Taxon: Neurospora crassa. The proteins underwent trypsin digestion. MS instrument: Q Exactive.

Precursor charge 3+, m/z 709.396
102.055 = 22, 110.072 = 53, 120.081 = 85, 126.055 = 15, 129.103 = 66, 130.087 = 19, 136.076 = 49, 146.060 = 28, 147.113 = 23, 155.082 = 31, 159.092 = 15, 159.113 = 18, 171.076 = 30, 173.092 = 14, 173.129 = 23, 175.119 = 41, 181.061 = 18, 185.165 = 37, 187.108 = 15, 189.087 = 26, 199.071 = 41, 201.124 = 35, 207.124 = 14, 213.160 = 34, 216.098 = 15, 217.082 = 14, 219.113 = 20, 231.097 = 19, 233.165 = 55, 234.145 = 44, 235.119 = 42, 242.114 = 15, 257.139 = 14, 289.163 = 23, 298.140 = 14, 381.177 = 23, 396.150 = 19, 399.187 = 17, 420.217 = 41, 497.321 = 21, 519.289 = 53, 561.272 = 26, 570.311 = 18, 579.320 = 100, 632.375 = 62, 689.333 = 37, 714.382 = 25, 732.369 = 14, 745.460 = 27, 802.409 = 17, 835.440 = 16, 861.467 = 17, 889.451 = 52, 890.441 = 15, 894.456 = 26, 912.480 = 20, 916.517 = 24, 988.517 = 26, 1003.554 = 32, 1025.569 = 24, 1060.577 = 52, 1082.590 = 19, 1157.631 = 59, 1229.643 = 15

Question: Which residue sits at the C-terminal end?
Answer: R, arginine.

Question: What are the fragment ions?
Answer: 175.12 -> y1 | 289.16 -> y2 | 561.27 -> y5 | 689.33 -> y6 | 802.41 -> y7 | 889.45 -> y8 | 988.52 -> y9 | 714.38 -> b7 | 912.48 -> b9 | 1025.57 -> b10

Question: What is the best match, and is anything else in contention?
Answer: {"KAQADVTPTLIVSLQSQGNR": "90%"}

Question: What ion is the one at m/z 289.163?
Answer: The m/z 289.163 peak is y2, meaning the last 2 residues (NR), charge 1+.

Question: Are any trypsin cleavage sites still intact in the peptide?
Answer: Count: 1. Location: after K1.

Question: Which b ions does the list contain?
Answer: b7, b9 and b10.

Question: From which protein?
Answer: Pre-mRNA-splicing factor rse1 (msp-5, Q7RYR4), residues 972 to 991; the same sequence is also encoded elsewhere (other genes: 1).